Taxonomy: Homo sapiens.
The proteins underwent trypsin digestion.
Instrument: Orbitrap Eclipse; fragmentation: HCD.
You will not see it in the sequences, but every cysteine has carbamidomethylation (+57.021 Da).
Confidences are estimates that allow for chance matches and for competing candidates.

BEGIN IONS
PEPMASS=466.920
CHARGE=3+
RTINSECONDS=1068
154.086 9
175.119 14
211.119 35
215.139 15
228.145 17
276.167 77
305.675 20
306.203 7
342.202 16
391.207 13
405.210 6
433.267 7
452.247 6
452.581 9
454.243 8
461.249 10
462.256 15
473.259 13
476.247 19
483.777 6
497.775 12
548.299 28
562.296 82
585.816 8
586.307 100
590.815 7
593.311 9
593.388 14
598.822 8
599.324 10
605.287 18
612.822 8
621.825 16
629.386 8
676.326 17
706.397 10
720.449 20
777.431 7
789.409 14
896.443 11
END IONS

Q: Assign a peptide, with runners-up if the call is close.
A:
  ARPERLAEAETR (almost certain)

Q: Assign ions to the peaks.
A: y10 2+ = 586.307, b10 2+ = 562.296, y2 = 276.167, b2-NH3 = 211.119, b5 2+ = 305.675, y4 = 476.247, y5 = 605.287, y6 = 676.326, b2 = 228.145, b8 2+ = 462.256, y7 = 789.409, y1 = 175.119, y10 3+ = 391.207, y8 2+ = 473.259, b9 2+ = 497.775, precursor-NH3 3+ = 461.249, b6-NH3 = 706.397, b5-NH3 = 593.311, b4 = 454.243, b11 2+ = 612.822, b7-NH3 = 777.431, y3 = 405.210